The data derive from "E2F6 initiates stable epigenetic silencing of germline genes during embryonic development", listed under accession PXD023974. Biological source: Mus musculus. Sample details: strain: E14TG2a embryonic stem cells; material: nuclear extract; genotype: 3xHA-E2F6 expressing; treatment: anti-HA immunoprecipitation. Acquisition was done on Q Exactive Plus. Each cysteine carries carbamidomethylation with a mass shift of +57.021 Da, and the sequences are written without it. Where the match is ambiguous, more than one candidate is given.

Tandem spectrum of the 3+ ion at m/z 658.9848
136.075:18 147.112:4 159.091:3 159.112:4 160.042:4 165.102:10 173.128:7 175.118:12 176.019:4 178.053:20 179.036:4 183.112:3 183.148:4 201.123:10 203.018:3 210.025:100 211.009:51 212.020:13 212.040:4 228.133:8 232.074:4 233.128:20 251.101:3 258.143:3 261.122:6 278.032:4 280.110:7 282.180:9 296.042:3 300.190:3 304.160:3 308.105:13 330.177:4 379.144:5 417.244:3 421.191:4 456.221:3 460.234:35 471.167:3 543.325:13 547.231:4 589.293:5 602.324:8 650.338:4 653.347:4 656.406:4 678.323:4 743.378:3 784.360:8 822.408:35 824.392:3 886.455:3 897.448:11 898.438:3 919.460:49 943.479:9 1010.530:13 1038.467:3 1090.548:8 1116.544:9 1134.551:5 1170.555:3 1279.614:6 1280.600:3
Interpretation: LSVACFYGGTPYGGQIER (prob. 0.99)
Modified residues: only the fixed ones
Precursor mass error: +1.0 ppm
Protein match: Nucleolar RNA helicase 2 (Ddx21, Q9JIK5)
Residues: 359-376
Taxon: Mus musculus
Residues whose order the peaks leave open: L1-S2, A4-F6, G8-T10, G14-Q15
Ion assignments: 919.460 [y8]; 460.234 [y8(2+)]; 822.408 [y7]; 136.075 [immonium Y]; 175.118 [y1]; 201.123 [b2]; 1116.544 [y11-H2O]; 282.180 [b3-H2O]; 602.324 [y5]; 173.128 [a2]; 1279.614 [y12-H2O]; 379.144 [int(ACF)]; 1134.551 [y11]; 650.338 [a6]; 330.177 [y6(2+)]; 678.323 [b6]; 471.167 [int(CFY)]; 304.160 [y2]; 1038.467 [b10-H2O]; 183.112 [b2-H2O]; 417.244 [y3]; 258.143 [int(SVA)]; 300.190 [b3]; 1280.600 [y12-H2O 13C]